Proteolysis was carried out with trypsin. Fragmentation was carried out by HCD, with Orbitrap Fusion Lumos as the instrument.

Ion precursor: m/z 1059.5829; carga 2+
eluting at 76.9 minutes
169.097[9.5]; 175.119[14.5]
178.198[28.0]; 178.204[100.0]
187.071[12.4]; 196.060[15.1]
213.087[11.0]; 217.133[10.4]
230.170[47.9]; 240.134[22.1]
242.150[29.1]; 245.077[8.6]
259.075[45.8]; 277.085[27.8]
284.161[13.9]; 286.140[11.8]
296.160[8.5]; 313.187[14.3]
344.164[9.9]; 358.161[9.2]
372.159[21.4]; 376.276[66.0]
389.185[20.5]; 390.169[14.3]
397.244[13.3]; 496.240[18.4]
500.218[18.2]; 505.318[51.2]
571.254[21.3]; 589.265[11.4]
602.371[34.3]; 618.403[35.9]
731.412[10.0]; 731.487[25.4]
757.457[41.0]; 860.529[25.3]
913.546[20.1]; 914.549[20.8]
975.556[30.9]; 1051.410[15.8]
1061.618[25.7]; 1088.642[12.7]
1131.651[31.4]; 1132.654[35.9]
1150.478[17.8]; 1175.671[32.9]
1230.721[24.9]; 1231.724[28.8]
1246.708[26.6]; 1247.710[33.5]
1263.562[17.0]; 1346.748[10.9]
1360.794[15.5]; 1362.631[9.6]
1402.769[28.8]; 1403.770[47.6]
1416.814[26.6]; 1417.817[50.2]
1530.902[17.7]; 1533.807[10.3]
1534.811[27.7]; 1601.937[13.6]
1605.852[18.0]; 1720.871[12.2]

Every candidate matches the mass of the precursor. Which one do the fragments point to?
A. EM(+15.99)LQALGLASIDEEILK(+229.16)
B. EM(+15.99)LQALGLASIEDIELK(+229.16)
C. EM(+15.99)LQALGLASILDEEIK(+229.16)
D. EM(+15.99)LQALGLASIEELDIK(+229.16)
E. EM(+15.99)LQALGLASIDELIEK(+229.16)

E
Matched b and y ions by option: 11 for A, 11 for B, 10 for C, 9 for D and 13 for E.

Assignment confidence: confident
Fragment matches:
y1 376.276
y2 505.318
intact tag 230.170
b2-H2O 259.075
y3 618.403
y9 iso1 1247.710
y8 1175.671
y6 975.556
internal ALG 242.150
b2 277.085
y9 1246.708
y11 1416.814
y4 731.487
y5 860.529
b3-H2O 372.159
b5-H2O 571.254
internal M(+15.99)LQ 389.185
b4-H2O 500.218
internal LQA 313.187
b3 390.169
y7 1088.642
b5 589.265
b2-CH4SO 213.087
internal IDE 358.161